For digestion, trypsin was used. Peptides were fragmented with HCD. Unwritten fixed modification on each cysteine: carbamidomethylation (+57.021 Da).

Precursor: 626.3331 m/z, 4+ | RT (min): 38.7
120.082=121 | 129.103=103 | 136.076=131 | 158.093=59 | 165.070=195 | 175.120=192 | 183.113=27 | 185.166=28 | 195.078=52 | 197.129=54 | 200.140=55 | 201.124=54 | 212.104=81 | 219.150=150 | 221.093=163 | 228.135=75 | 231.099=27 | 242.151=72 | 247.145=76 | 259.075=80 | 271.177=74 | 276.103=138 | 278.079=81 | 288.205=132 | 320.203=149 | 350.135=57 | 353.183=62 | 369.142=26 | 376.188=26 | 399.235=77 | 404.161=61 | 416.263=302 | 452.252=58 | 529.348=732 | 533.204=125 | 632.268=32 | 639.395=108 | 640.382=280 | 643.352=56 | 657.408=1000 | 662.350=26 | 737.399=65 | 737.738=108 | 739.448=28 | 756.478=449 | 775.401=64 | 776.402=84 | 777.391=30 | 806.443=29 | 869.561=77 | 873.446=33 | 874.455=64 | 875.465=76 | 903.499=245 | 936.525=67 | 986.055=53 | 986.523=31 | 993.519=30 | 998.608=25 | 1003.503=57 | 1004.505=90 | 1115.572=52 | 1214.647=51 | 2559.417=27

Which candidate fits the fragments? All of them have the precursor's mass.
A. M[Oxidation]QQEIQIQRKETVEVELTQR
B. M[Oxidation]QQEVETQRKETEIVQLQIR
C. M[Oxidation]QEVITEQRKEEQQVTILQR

B, that is, M[Oxidation]QQEVETQRKETEIVQLQIR. How many b and y ions does each candidate match? 6 for A, 12 for B and 4 for C.

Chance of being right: 0.99
Assignments: y1-NH3 158.093; y1 175.120; internal VQ-CO 200.140; b2-CH4SO 212.104; internal VQ 228.135; internal ET 231.099; internal QL 242.151; b2-NH3 259.075; y2-NH3 271.177; b2 276.103; y2 288.205; y3-NH3 399.235; b3 404.161; y3 416.263; y4 529.348; b4 533.204; b5 632.268; y5-NH3 640.382; y5 657.408; y6-NH3 739.448; y6 756.478; y7 869.561; y8 998.608